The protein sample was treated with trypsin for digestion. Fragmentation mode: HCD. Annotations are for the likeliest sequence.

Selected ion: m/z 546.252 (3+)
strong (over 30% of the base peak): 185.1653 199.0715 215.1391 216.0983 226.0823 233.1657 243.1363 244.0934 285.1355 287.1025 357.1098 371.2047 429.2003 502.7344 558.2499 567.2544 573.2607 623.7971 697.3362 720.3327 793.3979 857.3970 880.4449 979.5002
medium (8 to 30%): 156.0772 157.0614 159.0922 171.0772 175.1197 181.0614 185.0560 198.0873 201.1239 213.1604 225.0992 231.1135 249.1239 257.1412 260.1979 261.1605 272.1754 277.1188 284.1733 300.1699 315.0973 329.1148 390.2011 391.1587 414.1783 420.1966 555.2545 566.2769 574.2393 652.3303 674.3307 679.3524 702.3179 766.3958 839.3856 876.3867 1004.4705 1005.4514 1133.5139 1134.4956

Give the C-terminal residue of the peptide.
Lysine, written K.

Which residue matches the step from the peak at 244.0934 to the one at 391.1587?
Taking the difference yields 147.0653, in agreement with phenylalanine (F), residue mass 147.0684.

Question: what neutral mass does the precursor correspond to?
The value is 1635.734 Da, the product of (m/z − 1.00728) and 3.

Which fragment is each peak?
- y2 +HK, 284.1733
- y3 +S, 371.2047
- y5 +SD, 573.2607
- y6 +F, 720.3327
- y7 +H, 857.3970
- y7(2+), 429.2003
- y8 +F, 1004.4705
- y8(2+), 502.7344
- y9 +E, 1133.5139
- y9(2+), 567.2544
- y10(2+) +I, 623.7971
- y11(2+) +F, 697.3362
- b2 +NE, 244.0934
- b3 +F, 391.1587
- y5-H2O, 555.2545
- y6-H2O, 702.3179
- y7-H2O, 839.3856
- y7-H2O(2+), 420.1966
- y9-H2O(2+), 558.2499
- b2-H2O, 226.0823
- b9-NH3, 1134.4956
- a2, 216.0983
- int IE-CO, 215.1391
- int SH, 225.0992
- int FI-CO, 233.1657
- int IE, 243.1363
- int EF-CO, 249.1239
- int FH-CO, 257.1412
- int FI, 261.1605
- int EF, 277.1188
- int FH, 285.1355
- int EFI, 390.2011
- int EFH, 414.1783

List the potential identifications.
NEFIEFHFSDSHK
Match confidence: almost certain

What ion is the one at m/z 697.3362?
The ion y11(2+) accounts for m/z 697.3362: the last 11 residues (FIEFHFSDSHK), charge 2+.

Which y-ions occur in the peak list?
y2, y3, y5, y6, y7, y8, y9, y10 and y11.

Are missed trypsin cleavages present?
None present.